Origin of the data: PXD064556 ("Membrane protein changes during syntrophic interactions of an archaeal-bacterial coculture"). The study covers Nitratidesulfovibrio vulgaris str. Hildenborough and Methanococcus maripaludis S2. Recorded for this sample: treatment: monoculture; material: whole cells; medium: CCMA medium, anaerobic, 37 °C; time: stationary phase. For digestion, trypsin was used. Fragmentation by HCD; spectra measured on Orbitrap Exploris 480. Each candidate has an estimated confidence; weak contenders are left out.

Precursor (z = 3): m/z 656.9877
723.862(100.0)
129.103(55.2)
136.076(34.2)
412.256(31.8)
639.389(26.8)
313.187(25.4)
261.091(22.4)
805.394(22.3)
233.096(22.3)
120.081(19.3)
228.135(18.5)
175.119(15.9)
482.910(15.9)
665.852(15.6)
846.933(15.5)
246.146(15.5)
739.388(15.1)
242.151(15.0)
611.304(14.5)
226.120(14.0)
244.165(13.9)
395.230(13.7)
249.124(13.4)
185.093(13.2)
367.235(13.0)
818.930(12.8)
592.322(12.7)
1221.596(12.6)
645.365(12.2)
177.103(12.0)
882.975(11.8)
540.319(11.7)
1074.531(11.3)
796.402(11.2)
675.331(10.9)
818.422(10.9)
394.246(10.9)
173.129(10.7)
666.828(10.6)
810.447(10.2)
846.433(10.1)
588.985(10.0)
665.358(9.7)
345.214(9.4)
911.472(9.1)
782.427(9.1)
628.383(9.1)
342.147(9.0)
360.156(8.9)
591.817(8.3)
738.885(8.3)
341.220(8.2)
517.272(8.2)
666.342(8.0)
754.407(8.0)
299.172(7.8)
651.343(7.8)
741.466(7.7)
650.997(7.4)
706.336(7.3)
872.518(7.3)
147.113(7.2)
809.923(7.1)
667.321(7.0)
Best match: EMVYPQFYEHKLNDR
Est. probability: 0.90
PTMs: none
Molecular formula: C89H129N23O26S
Precursor mass error: +10.8 ppm
Matched intensity: 37%
Bond coverage: 11 of 14
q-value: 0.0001
Organism: Methanococcus maripaludis
Annotation: 120.081 = imm. F | 136.076 = imm. Y | 175.119 = y1 | 233.096 = a2 | 261.091 = b2 | 342.147 = b3-H2O | 360.156 = b3 | 517.272 = y4 | 611.304 = y9^2+ | 645.365 = y5 | 666.828 = y10-NH3^2+ | 675.331 = y10^2+ | 723.862 = y11^2+ | 782.427 = y6 | 805.394 = y12^2+ | 911.472 = y7 | 1074.531 = y8 | 1221.596 = y9